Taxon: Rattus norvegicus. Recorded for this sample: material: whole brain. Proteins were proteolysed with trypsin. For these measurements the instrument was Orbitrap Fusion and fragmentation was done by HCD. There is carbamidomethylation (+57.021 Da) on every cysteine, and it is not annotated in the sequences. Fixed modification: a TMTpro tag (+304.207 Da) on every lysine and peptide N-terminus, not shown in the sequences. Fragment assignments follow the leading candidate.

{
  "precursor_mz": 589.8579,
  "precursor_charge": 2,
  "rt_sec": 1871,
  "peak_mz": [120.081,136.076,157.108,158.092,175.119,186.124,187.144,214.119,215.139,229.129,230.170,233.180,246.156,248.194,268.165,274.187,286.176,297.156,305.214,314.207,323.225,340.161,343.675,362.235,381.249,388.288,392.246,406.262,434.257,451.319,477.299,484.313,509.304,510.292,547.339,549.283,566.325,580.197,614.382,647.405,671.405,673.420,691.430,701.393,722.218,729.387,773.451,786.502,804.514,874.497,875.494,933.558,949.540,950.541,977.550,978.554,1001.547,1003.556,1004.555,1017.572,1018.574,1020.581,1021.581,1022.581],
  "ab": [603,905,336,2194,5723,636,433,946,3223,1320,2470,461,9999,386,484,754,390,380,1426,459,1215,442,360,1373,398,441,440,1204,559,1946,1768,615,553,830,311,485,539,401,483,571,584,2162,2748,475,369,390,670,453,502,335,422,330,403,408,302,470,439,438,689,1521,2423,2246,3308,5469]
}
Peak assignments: y1-H2O 157.108; y1-NH3 158.092; y1 175.119; y2-NH3 229.129; y2 246.156; ALT-H2O internal 268.165; ALT internal 286.176; cleaved tag 305.214; b1 406.262; b2 477.299; b4-H2O 673.420; b4 691.430; y7 773.451; b5-H2O 786.502; b5 804.514; b6 933.558
Putative peptide: TALTIEAR (0.99)
Modified residues: only the fixed ones | Formula: C45[13C]7H92N12[15N]2O16 | Calculated monoisotopic mass: 1177.6991 Da | Intensity explained: 42% | Bond coverage: 6 of 7 | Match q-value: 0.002 | Source protein: Janus kinase and microtubule interacting protein 2 (Jakmip2, A0A0G2JT21) | Protein's organism: Rattus norvegicus | Neutral mass: 1177.701 Da | Residues whose order the peaks leave open: L3-T4